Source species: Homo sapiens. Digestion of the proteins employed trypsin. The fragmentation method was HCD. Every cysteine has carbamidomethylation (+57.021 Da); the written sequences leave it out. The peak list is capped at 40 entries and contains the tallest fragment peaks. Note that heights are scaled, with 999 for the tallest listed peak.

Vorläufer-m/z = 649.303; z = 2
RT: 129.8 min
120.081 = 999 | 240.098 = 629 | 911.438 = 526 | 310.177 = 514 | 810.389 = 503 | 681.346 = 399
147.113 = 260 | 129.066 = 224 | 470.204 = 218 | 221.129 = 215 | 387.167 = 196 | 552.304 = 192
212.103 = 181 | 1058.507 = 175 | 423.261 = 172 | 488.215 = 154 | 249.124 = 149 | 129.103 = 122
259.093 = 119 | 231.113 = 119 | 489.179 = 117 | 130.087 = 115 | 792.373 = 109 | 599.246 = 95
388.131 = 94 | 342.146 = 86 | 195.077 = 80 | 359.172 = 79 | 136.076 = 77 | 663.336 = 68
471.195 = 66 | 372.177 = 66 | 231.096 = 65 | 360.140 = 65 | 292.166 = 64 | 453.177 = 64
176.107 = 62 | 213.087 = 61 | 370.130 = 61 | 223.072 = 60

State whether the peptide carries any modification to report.
Yes, the following: cyclisation to pyroglutamate on the N-terminus.

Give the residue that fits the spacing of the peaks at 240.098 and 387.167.
Peak-to-peak difference 147.069; matches phenylalanine (F), residue mass 147.068.

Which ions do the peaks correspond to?
120.081 → imm. F
129.103 → y1-H2O
130.087 → y1-NH3
136.076 → imm. Y
147.113 → y1
212.103 → a2
213.087 → int. TE-H2O
221.129 → int. FT-CO
223.072 → b2-NH3
231.096 → int. TE
231.113 → int. FT-H2O
240.098 → b2
249.124 → int. FT
259.093 → int. EE
292.166 → y2-H2O
310.177 → y2
359.172 → a3
360.140 → int. TEE
372.177 → int. EEI
387.167 → b3
423.261 → y3
470.204 → b4-H2O
488.215 → b4
552.304 → y4
599.246 → b5-H2O
663.336 → y5-H2O
681.346 → y5
792.373 → y6-H2O
810.389 → y6
911.438 → y7
1058.507 → y8

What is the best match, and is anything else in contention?
[-17.0265]-QQFTEEEIYK [confident]

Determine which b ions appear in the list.
b2, b3 and b4.

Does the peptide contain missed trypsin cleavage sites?
Missed cleavages: none.

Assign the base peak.
For m/z 120.081, the assignment is imm. F: the immonium ion of phenylalanine.